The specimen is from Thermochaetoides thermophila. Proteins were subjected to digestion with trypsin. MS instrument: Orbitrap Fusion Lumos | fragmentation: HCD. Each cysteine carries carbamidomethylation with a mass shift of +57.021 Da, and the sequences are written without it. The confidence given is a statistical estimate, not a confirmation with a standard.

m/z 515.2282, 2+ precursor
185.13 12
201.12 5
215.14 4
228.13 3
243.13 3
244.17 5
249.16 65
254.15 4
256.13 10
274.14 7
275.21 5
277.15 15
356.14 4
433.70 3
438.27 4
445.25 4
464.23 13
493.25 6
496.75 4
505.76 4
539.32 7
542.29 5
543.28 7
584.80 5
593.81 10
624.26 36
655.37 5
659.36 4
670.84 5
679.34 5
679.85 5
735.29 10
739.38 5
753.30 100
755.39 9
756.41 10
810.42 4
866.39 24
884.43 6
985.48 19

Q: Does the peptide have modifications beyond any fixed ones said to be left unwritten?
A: No.

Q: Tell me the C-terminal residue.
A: R, that is, arginine.

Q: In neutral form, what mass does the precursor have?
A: Evaluating 2 × (m/z − 1.00728) gives 1028.442 Da.

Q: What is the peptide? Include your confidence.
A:
1. YLECSAMR (99%)

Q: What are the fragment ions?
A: y6+ 753.30; a2+ 249.16; y5+ 624.26; y7+ 866.39; b2+ 277.15; y4+ 464.23; y6-H2O+ 735.29; int LE-CO 215.14; y7++ 433.70; int LE 243.13
Probably mixed in: ALTATVTESETYKK, charge 3, m/z 514.61; its peaks: b2+ 185.13; y2+ 275.21; y3+ 438.27; y4+ 539.32; y6+ 755.39; y7+ 884.43; y8+ 985.48